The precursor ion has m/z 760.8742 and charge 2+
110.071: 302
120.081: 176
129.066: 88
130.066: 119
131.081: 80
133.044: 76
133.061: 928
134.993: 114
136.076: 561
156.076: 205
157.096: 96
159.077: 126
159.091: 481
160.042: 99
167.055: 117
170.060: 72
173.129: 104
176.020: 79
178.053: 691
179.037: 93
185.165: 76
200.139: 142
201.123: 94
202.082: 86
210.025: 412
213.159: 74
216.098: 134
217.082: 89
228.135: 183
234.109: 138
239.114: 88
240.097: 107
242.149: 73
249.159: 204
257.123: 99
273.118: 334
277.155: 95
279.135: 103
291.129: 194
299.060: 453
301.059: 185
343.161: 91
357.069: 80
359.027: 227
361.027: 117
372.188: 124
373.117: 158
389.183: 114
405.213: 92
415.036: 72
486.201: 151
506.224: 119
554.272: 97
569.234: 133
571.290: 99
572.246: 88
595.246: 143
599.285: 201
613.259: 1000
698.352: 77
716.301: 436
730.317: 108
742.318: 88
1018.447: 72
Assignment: YLQQPDC[+57.0215]LLVGTN - 0.99
Modified residues: carbamidomethylation on C7
Theoretical neutral mass: 1519.7341 Da
Mass error: -0.2 ppm
Explained intensity: 30%
Backbone bonds with an ion: 5 of 12
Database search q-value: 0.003
Source protein: Glycerol-3-phosphate phosphatase (Pgp, Q8CHP8)
Protein's organism: Mus musculus
Measured neutral mass: 1519.734 Da
Peptide ends: one end was not made by the enzyme
Order taken from the database: Y1-L2, Q4-V10
Ions assigned: 133.044 is immonium C(cam), 133.061 is y(1), 136.076 is immonium Y, 216.098 is y(2)-H2O, 217.082 is y(2)-NH3, 234.109 is y(2), 249.159 is a(2), 273.118 is y(3)-H2O, 277.155 is b(2), 291.129 is y(3), 372.188 is y(4)-H2O, 373.117 is int(PDC[+57.0215]), 405.213 is b(3), 486.201 is int(PDC[+57.0215]L), 599.285 is int(PDC[+57.0215]LL), 698.352 is int(PDC[+57.0215]LLV)

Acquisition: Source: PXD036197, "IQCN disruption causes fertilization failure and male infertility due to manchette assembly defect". Species: Mus musculus. Recorded for this sample: strain: C57BL/6J; material: testis; time: 8 weeks of age; extract: calmodulin immunoprecipitation eluate. The digesting enzyme was trypsin. The experiment used Q Exactive HF as its mass spectrometer. Charge deconvolution was applied to those fragments whose charge was readable.